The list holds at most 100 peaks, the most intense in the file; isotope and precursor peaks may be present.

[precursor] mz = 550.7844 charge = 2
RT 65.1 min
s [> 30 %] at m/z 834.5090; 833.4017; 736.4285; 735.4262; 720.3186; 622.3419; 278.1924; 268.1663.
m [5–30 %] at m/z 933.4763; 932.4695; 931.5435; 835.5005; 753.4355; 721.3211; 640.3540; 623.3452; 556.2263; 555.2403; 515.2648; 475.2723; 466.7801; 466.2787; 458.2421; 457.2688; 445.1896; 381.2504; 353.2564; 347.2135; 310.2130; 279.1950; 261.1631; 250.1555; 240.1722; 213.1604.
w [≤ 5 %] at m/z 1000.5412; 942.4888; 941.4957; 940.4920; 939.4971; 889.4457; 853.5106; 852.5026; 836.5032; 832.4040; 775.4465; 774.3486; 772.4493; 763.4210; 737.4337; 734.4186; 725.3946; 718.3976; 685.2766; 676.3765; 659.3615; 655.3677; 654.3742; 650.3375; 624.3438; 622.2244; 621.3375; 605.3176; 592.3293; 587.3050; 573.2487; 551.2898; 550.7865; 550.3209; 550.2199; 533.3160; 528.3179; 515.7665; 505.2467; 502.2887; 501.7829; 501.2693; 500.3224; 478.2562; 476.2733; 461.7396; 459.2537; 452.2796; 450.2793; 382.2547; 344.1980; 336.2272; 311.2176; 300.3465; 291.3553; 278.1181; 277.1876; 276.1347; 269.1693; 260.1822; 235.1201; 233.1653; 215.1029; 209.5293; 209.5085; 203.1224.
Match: APVLFQS(+79.97)PR(+6.02)
Estimated probability: 99%
PTMs: phosphorylation on S7 and a heavy SILAC label on R9 | Molecular formula: C41[13C]6H76N13O15P | Bond coverage: 7 of 8 | From protein: Zinc finger and SCAN domain-containing protein 29 (ZSCAN29, Q8IWY8) | Residues: 555-563 | Order taken from the database: P8-R9
Peaks accounted for: 735.43 = y6-H3PO4, 278.19 = y2, 622.34 = y5-H3PO4, 268.17 = b3, 833.40 = y6, 736.43 = y6-H3PO4 13C, 720.32 = y5, 932.47 = y7, 475.27 = y4-H3PO4, 623.35 = y5-H3PO4 13C, 310.21 = int(PVL), 466.28 = y8-H3PO4^2+, 381.25 = b4, 515.26 = y8^2+, 353.26 = a4, 721.32 = y5 13C, 347.21 = y3-H3PO4, 466.78 = y8-H3PO4^2+ 13C, 445.19 = y3, 250.16 = b3-H2O, 933.48 = y7 13C, 261.16 = y2-NH3, 240.17 = a3, 931.54 = y8-H3PO4, 555.24 = y4-H2O, 213.16 = int(VL), 556.23 = y4-NH3, 279.20 = y2 13C, 269.17 = b3 13C, 737.43 = y6-H3PO4 13C2, 515.77 = y8^2+ 13C, 476.27 = y4-H3PO4 13C, 500.32 = a5, 382.25 = b4 13C, 573.25 = y4, 311.22 = int(PVL) 13C, 528.32 = b5, 725.39 = b7-H3PO4, 624.34 = y5-H3PO4 13C2, 551.29 = prec^2+ 13C, 550.79 = prec^2+, 276.13 = int(FQ), 260.18 = y2-H2O

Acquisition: The sample comes from Homo sapiens. Sample conditions: strain: Jurkat (CD22BBz CAR clone) co-incubated with NALM6; material: cells; time: 15 min co-incubation; extract: phosphopeptides (TiO2 and Fe-NTA enrichment); fraction: high pH fraction 11. Proteins were digested with trypsin. Recorded with HCD fragmentation (instrument: Q Exactive HF-X).